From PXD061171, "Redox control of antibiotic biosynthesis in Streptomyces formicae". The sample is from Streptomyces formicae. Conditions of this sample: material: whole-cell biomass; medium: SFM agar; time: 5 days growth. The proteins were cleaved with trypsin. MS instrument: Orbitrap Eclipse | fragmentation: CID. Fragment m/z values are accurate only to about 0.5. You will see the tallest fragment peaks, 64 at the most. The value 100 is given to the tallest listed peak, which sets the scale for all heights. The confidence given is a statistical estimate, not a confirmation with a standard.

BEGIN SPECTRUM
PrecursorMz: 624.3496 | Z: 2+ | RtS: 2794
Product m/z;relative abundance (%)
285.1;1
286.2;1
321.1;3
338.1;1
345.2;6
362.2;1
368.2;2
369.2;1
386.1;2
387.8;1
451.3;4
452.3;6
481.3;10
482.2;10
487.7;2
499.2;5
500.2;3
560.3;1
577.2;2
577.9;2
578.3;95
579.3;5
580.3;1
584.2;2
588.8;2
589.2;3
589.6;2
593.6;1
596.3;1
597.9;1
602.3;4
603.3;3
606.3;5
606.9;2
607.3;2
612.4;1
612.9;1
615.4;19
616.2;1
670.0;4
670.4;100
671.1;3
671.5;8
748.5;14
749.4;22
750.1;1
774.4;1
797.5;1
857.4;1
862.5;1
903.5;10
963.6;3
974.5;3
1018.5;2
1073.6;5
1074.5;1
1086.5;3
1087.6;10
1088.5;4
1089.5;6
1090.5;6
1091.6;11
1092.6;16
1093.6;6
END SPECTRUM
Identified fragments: y6+ at 670.4, b3+ at 578.3, precursor-H2O++ at 615.4, b6+ at 903.5, y3+ at 345.2, b8+ at 1073.6, b3+ iso1 at 579.3, b7+ at 974.5, b8+ iso1 at 1074.5
Hits:
1) [TMTpro]-GTDPVEAVR (99%)
Calculated monoisotopic mass: 1246.6842 Da
Error: +0.4 ppm
Matched intensity: 53%
Source protein: Formaldehyde dehydrogenase MscR, NAD/mycothiol-dependent / S-nitrosomycothiol reductase MscR (KY5_1139, A0A291Q3T2)
Location: 233-241
Taxon: Streptomyces formicae
Measured neutral mass: 1246.685 Da
Order not fixed by the main ion series: G1-D3, P4-E6